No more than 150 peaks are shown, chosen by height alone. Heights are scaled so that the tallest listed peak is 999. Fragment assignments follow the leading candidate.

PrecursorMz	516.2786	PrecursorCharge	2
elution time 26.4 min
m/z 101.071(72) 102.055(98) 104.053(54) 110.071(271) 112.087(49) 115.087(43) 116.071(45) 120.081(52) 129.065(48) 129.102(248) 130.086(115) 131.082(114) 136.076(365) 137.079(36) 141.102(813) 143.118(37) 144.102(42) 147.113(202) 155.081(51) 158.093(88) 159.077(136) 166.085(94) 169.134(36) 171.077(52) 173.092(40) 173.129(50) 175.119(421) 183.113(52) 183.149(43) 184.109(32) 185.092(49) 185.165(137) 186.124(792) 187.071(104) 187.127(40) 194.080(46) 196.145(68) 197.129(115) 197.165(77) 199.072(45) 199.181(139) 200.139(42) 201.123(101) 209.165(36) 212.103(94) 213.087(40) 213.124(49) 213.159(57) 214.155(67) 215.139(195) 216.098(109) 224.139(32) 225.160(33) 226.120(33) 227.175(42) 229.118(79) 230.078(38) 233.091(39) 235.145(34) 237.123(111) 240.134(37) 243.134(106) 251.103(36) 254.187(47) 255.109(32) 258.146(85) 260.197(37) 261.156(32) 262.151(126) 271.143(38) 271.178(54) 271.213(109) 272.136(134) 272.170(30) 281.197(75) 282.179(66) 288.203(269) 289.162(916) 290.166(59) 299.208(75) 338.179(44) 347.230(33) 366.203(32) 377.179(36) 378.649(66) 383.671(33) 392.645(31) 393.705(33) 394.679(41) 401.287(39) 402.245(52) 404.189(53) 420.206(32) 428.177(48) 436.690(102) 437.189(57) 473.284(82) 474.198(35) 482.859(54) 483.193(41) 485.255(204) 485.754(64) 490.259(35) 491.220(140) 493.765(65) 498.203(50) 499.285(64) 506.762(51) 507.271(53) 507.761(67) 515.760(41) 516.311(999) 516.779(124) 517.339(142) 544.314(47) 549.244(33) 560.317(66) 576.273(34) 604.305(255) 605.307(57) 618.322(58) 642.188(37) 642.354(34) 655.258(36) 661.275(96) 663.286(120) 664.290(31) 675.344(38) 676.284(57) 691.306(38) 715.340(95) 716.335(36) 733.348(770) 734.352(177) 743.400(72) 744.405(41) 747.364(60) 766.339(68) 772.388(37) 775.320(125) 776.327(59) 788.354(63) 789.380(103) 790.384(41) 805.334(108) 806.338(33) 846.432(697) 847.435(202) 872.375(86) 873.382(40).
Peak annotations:
- 102.055: imm E
- 112.087: imm R-NH3
- 158.093: y1-NH3+
- 175.119: y1+
- 186.124: b1+
- 187.127: b1+ isotope
- 271.213: a2+
- 272.136: y2-NH3+
- 281.197: b2-H2O+
- 282.179: b2-NH3+
- 289.162: y2+
- 290.166: y2+ isotope
- 299.208: b2+
- 404.189: y3+
- 474.198: y4-NH3+
- 491.220: y4+
- 507.271: p-H2O++
- 507.761: p-NH3++
- 604.305: y5+
- 605.307: y5+ isotope
- 715.340: y6-H2O+
- 733.348: y6+
- 734.352: y6+ isotope
- 743.400: b6+
- 744.405: b6+ isotope
- 846.432: y7+
- 847.435: y7+ isotope
Peptide matches:
#1 (cam)-KLELSDNR | 0.90
PTMs: carbamidomethylation on the N-terminus
Error: +1.9 ppm
Explained intensity: 35%
Backbone bonds with an ion: 7 of 7
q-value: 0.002
Precursor neutral mass: 1030.543 Da
Residues the ladder does not order: none

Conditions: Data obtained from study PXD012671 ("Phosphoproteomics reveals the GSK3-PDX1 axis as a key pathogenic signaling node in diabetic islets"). Species listed for the study: Homo sapiens and Mus musculus. Cleaved with trypsin. Instrument: Q Exactive, HCD.